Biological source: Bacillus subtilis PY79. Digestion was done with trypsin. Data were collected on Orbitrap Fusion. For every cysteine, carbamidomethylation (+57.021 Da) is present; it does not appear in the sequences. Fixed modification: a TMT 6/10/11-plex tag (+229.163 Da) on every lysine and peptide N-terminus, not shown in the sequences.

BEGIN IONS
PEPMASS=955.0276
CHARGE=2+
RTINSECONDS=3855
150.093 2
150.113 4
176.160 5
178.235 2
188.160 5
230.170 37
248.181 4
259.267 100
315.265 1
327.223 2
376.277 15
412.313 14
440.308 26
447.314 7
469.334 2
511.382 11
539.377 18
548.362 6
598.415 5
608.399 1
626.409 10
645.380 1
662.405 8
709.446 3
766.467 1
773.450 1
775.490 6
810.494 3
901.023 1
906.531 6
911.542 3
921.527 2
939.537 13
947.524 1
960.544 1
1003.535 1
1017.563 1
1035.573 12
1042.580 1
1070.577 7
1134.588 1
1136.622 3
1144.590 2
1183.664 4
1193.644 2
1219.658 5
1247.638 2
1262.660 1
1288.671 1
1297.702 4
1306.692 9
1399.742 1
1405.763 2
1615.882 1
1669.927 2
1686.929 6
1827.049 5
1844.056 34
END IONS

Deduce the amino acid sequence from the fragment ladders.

Charge 2+ and m/z 955.0276 put the neutral mass of the precursor at 1908.041 Da.

y ions: C-terminus first, starting mass water plus a proton (19.018):
y1 376.277: +357.259 = K(+229.16)
y2 447.314: +71.037 = A
y3 548.362: +101.048 = T
y4 662.405: +114.043 = N
y5 775.490: +113.085 = L/I
y6 906.531: +131.041 = M
y7 1035.573: +129.042 = E
y8 1136.622: +101.049 = T
MH+ minus the last y ion: 772.43 = a stretch of undetermined residues

b ladder from the N-terminus, baseline proton = 1.007:
b1 327.223: +326.216 = P with the terminal +229.16
b2 440.308: +113.085 = L/I
b3 539.377: +99.069 = V
b4 626.409: +87.032 = S
b5 773.450: +147.041 = M(+15.99)
b7 1003.535: +230.085 = a gap (could be E + T, in either order)

The spectrum is assigned to PLVSM[Oxidation]TEMLNTAK, calculated mass 1908.047 Da. The steps do not tell L from I, so the letters chosen there are not shown by the ladders.

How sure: high
Fragment assignments: {"376.277": "y1", "447.314": "y2", "548.362": "y3", "662.405": "y4", "775.490": "y5", "906.531": "y6", "1035.573": "y7", "1136.622": "y8", "327.223": "b1", "440.308": "b2", "539.377": "b3", "626.409": "b4", "773.450": "b5", "1003.535": "b7", "645.380": "y4-NH3", "1017.563": "y7-H2O", "1219.658": "y9-CH4SO", "1306.692": "y10-CH4SO", "1405.763": "y11-CH4SO", "608.399": "b4-H2O", "709.446": "b5-CH4SO", "810.494": "b6-CH4SO", "939.537": "b7-CH4SO", "1070.577": "b8-CH4SO", "1183.664": "b9-CH4SO", "1297.702": "b10-CH4SO", "412.313": "a2", "511.382": "a3", "598.415": "a4", "230.170": "intact tag"}